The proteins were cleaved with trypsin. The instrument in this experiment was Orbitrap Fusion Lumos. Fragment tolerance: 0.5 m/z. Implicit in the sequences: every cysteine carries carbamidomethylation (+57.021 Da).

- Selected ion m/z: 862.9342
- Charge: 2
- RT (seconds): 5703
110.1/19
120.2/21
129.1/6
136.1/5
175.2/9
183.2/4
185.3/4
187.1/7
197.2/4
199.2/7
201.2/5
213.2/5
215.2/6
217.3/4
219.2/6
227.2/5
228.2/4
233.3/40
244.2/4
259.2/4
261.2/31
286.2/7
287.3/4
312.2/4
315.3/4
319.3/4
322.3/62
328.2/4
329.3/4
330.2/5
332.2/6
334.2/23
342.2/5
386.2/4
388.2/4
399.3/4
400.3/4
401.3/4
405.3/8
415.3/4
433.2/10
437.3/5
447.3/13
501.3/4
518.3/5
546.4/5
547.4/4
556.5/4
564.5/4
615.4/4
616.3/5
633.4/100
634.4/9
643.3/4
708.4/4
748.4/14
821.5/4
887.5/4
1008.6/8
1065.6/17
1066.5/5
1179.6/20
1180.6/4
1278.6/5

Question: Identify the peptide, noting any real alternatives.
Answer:
1. IFADVNGFLDPVDFR - 99%

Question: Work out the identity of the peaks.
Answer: 633.4 [y5], 322.3 [y2], 233.3 [a2], 261.2 [b2], 120.2 [immonium F], 1179.6 [y10], 1065.6 [y9], 748.4 [y6], 447.3 [b4], 634.4 [y5 13C], 175.2 [y1], 1008.6 [y8], 332.2 [b3], 437.3 [y3], 546.4 [b5], 1066.5 [y9 13C], 1278.6 [y11], 616.3 [y5-NH3], 1180.6 [y10 13C], 244.2 [b2-NH3], 615.4 [y5-H2O], 643.3 [b6-NH3]